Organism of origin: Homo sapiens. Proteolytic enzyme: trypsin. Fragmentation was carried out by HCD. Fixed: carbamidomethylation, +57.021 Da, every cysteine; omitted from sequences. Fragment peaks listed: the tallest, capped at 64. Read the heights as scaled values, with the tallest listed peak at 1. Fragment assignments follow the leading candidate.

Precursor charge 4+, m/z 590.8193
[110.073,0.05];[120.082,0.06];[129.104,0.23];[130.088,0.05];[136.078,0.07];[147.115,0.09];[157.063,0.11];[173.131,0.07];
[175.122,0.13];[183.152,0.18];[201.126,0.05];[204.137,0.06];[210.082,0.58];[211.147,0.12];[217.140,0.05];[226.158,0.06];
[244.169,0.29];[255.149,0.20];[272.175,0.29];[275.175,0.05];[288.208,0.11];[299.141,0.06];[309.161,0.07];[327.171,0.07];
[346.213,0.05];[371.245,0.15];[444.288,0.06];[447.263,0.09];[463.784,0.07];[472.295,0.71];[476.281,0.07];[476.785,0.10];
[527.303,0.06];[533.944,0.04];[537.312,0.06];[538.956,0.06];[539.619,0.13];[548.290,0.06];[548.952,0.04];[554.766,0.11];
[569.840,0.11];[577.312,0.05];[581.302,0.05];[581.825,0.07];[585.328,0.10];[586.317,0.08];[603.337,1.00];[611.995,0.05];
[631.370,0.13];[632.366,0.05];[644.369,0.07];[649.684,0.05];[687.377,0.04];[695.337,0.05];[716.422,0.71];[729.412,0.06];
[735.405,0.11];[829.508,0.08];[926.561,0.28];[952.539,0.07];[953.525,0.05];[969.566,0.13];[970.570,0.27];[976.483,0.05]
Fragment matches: y1 175.122 | y2 272.175 | y3 371.245 | y4 472.295 | y5 603.337 | y6 716.422 | y7 829.508 | y8 926.561 | y8^2 463.784 | b12^3 548.952 | y2-NH3 255.149 | y5-H2O 585.328 | prec-H2O^4 586.317 | int(TV-CO) 173.131 | int(PI-CO) 183.152 | int(TV) 201.126 | int(PI) 211.147 | imm. H 110.073 | imm. F 120.082 | imm. Y 136.078
Proposed sequence: (+43.01)-FYKLHERKCEPIIMTVPR
Conf.: 90%
Modifications: carbamylation on the N-terminus | Bond coverage: 8 of 17 | Protein match: Coronin-6 (CORO6, Q6QEF8) | Position in protein: 336-353 | Protein's organism: Homo sapiens | Neutral mass: 2359.248 Da | Order not shown by the fragments: F1-E10